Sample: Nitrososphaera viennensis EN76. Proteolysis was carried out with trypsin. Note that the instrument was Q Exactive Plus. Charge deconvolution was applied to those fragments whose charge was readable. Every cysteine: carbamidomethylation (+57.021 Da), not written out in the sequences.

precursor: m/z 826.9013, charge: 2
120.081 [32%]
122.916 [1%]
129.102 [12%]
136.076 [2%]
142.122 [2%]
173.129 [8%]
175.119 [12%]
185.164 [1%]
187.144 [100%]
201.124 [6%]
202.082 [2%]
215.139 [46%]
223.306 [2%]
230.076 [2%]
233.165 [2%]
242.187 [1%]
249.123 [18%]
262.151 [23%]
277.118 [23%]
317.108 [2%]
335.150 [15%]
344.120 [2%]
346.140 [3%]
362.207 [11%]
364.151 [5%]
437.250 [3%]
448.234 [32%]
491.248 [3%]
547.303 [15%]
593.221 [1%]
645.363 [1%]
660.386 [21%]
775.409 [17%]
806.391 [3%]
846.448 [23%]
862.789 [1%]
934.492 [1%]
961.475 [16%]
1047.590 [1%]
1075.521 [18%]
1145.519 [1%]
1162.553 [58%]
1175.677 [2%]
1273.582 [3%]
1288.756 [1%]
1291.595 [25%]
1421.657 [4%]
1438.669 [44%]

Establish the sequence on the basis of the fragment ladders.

Precursor m/z 826.9013 at 2+ works out to 1651.788 Da neutral mass.

y ions read from the C-terminal end; the starting point is water plus a proton (19.018):
y1 175.119: +156.101 = R
y2 335.150: +160.031 = C(+57.02)
y3 448.234: +113.084 = L/I
y4 547.303: +99.069 = V
y5 660.386: +113.083 = L/I
y6 775.409: +115.023 = D
y7 846.448: +71.039 = A
y8 961.475: +115.027 = D
y9 1075.521: +114.046 = N
y10 1162.553: +87.032 = S
y11 1291.595: +129.042 = E
y12 1438.669: +147.074 = F
Subtracting the last y ion from MH+: 214.13 = a mass that would fit L/I + T

The b-ion series, read from the N-terminus, with a start of 1.007 (one proton):
b2 215.139: +214.132 = a mass that would fit L/I + T
b3 362.207: +147.068 = F
b4 491.248: +129.041 = E

Putting the steps together: [214.132]FESNDADLVLCR. This is not a full sequence. Leu and Ile weigh the same, so both are written L.

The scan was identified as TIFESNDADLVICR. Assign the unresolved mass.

- TI: calculated 214.132, observed 214.132
Its calculated mass is 1651.788 Da, and the precursor gives 1651.788.

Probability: 99%
What each peak is: Imm-F = 120.081; y_1 = 175.119; a_2 = 187.144; int SN = 202.082; b_2 = 215.139; int ND = 230.076; int FE-CO = 249.123; int FE = 277.118; int SND = 317.108; y_2 = 335.150; int FES-H2O = 346.140; b_3 = 362.207; int FES = 364.151; y_3 = 448.234; b_4 = 491.248; y_4 = 547.303; y_5 = 660.386; y_6 = 775.409; y_7 = 846.448; y_8 = 961.475; y_9 = 1075.521; y_10-NH3 = 1145.519; y_10 = 1162.553; y_11-H2O = 1273.582; y_11 = 1291.595; y_12 = 1438.669